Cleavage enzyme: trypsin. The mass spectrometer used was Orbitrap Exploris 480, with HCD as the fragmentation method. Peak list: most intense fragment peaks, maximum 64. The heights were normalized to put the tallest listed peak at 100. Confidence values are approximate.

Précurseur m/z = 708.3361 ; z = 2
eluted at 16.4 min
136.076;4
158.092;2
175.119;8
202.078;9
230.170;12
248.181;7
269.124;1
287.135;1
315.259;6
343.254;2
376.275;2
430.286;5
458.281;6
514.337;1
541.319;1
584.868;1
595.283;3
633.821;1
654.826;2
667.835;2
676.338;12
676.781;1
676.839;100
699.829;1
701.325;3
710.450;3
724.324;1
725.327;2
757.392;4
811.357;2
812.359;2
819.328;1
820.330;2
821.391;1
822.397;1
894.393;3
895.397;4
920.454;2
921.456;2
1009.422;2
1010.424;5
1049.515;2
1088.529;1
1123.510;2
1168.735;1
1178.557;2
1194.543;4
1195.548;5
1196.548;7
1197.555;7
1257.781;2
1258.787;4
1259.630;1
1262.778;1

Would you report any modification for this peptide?
Yes, it carries a TMT 6/10/11-plex tag on the N-terminus and oxidation on M3.

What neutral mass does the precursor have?
The expression (m/z − 1.00728) × 2 evaluates to 1414.658 Da.

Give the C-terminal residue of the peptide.
That is arginine (R).

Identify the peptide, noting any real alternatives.
(tmt)-IDM(ox)SEYQER (confidence 99%)

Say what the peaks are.
230.17 (cleaved tag); 676.34 (precursor-CH4SO++); 175.12 (y1); 315.26 (a1); 458.28 (b2); 430.29 (a2); 136.08 (Y immonium); 757.39 (b5-CH4SO); 595.28 (y4); 894.39 (y7-CH4SO); 158.09 (y1-NH3); 343.25 (b1); 1009.42 (y8-CH4SO); 812.36 (y6 13C); 920.45 (b6-CH4SO); 811.36 (y6); 699.83 (precursor-NH3++); 724.32 (y5); 287.14 (y2-NH3); 821.39 (b5); 541.32 (b3-CH4SO)